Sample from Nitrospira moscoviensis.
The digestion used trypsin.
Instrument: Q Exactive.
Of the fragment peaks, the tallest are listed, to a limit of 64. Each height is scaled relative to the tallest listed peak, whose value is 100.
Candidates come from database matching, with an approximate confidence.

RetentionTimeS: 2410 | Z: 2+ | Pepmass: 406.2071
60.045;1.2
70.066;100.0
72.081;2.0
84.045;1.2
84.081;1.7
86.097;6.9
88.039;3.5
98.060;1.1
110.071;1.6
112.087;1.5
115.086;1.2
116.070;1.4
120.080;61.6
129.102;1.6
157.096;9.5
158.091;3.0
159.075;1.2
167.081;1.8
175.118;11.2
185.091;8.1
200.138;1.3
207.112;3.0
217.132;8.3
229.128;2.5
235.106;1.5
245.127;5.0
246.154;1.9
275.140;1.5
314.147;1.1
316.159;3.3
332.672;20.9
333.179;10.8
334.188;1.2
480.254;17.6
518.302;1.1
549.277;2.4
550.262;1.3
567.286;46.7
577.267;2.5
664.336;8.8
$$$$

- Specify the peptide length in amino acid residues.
  It has 7 residues.

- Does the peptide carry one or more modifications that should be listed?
  None.

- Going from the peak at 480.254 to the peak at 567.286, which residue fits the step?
  Observed 87.032, residue mass 87.032, matched to serine (S).

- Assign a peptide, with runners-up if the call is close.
  FPSFSAR
Match probability: 99%

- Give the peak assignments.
  60.045 -> Imm-S, 70.066 -> Imm-P, 112.087 -> Imm-R-NH3, 120.080 -> Imm-F, 157.096 -> int PS-CO, 158.091 -> y1-NH3, 159.075 -> int SA, 167.081 -> int PS-H2O, 175.118 -> y1, 185.091 -> int PS, 207.112 -> int SF-CO, 217.132 -> a2, 229.128 -> y2-NH3, 235.106 -> int SF, 245.127 -> b2, 246.154 -> y2, 275.140 -> y5-H2O^2+, 314.147 -> b3-H2O, 316.159 -> y3-NH3, 332.672 -> y6^2+, 480.254 -> y4, 549.277 -> y5-H2O, 550.262 -> y5-NH3, 567.286 -> y5, 664.336 -> y6